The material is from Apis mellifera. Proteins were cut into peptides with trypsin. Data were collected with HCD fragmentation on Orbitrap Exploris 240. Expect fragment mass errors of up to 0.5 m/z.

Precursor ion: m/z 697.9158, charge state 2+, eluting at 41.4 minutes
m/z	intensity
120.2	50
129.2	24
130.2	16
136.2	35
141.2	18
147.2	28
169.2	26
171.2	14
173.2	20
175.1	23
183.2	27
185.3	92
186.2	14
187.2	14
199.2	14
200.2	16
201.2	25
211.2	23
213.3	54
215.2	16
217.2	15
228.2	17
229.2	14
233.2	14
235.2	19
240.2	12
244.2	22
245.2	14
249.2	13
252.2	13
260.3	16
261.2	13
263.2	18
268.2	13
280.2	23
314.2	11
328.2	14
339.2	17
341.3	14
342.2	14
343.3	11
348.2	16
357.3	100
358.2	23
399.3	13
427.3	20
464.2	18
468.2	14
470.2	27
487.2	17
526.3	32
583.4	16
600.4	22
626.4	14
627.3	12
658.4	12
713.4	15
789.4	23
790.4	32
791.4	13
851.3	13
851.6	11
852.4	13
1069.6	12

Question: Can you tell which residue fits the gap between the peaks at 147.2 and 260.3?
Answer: Between the peaks lies a gap of 113.1, matching leucine or isoleucine (L/I), for which the residue mass is 113.1.

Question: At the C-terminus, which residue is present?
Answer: Lysine, K.

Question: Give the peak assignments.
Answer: 147.2 is y1 +K, 260.3 is y2 +L, 357.3 is y3 +P, 470.2 is y4 +I, 583.4 is y5 +I, 1069.6 is y9, 213.3 is b2 +VI, 129.2 is y1-H2O, 339.2 is y3-H2O, 526.3 is y9-H2O++, 185.3 is a2, 358.2 is y3 isotope

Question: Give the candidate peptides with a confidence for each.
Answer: VIINEQDIIPLK 99%

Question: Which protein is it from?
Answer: Protein CASC3 (100578879, A0A7M7GAV7), residues 775 to 786.

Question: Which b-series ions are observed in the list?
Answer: b2.

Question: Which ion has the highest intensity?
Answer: At m/z 357.3 the ion is y3, which denotes the last 3 residues (PLK), charge 1+.

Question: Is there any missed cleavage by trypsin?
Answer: Count: 0.